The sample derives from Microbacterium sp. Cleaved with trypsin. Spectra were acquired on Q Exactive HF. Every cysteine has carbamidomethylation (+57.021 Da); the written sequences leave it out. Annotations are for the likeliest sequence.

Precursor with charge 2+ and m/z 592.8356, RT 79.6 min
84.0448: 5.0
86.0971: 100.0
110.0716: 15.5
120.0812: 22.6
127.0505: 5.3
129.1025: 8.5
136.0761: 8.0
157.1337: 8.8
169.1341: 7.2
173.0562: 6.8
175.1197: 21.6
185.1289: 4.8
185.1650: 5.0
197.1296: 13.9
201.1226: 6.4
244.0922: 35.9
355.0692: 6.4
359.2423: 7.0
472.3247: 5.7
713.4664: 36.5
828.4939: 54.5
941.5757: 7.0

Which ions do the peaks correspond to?
175.12 is y1, 359.24 is y3, 472.32 is y4, 713.47 is y7, 828.49 is y8, 941.58 is y9, 173.06 is b2, 244.09 is b3, 157.13 is internal AL-CO, 185.13 is internal AL, 86.10 is imm L/I

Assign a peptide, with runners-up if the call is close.
GDALDGALLLAR, probability 0.99

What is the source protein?
BadF/BadG/BcrA/BcrD ATPase family protein (PWF71_11845, A0AAJ5V980, Microbacterium maritypicum), residues 272 to 283; number of other genes with the same peptide: 2.

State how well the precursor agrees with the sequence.
Referenced to the computed m/z of 592.8353, the error is +0.5 ppm.

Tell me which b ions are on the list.
b2 and b3.